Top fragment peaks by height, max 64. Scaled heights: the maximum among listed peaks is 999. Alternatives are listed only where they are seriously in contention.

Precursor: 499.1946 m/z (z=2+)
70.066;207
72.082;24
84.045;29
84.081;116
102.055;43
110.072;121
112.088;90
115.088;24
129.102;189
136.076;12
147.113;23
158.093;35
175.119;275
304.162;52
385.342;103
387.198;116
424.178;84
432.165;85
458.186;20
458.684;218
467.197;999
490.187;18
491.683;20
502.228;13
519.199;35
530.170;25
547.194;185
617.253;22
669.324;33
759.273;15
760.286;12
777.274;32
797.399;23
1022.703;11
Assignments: 175.12 = y1 +R, 304.16 = y2 +E, 432.17 = b3 +RC[+57.0215]D, 547.19 = b4 +D, 158.09 = y1-17, 387.20 = y3-64, 502.23 = y4-64, 617.25 = y5-64, 530.17 = b4-17, 759.27 = b6-64, 519.20 = a4, 467.20 = precursor-64(2+), 490.19 = precursor-18(2+), 84.05 = imm. E-18, 102.06 = imm. E, 112.09 = imm. R-17
Call: RC[+57.0215]DDM[+15.9949]ER
Match confidence: 0.99
Calculated monoisotopic mass: 996.3753 Da | Precursor error: -0.7 ppm | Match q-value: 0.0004 | Source protein: V-type proton ATPase subunit a (LMXM_23_1510, E9AWI3) | Residues whose order the peaks leave open: R1-D3

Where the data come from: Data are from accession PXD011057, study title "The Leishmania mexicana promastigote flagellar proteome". Source organism: Leishmania mexicana MHOM/GT/2001/U1103. The enzyme used for digestion was trypsin. MS used: Q Exactive.